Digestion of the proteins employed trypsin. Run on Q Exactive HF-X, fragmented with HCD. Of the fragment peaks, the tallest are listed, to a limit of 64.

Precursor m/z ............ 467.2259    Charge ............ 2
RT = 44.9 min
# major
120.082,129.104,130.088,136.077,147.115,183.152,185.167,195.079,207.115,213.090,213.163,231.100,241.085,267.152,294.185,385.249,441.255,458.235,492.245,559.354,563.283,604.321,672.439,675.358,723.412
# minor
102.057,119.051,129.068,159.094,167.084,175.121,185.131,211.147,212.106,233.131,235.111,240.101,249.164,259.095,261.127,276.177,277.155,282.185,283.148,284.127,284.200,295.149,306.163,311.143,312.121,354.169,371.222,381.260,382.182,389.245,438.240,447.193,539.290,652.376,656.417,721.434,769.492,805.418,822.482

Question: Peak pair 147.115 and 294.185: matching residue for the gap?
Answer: The distance between the peaks is 147.070, which fits the residue mass of phenylalanine (F), 147.068.

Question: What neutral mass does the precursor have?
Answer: 932.437 Da, calculated as (m/z − 1.00728) × 2.

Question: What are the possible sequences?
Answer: EEAYFFK
Est. probability: 99%

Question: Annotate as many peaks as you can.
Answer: {"136.08": "imm Y", "294.19": "y2", "441.26": "y3", "147.12": "y1", "675.36": "y5", "604.32": "y4", "120.08": "imm F", "241.09": "b2-H2O", "129.10": "y1-H2O", "130.09": "y1-NH3", "231.10": "a2", "207.12": "internal AY-CO", "267.15": "internal FF-CO", "235.11": "internal AY", "382.18": "internal AYF", "102.06": "a1", "312.12": "b3-H2O", "311.14": "internal YF", "283.15": "internal YF-CO", "277.16": "y2-NH3", "295.15": "internal FF", "259.10": "b2"}

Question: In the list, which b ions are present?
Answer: b2.

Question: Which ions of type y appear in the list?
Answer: y1, y2, y3, y4 and y5.

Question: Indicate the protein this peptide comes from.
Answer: Methionine--tRNA ligase (metG, A0AB35FXN5, Leuconostoc gelidum), residues 200 to 206 (shared; other genes: 1).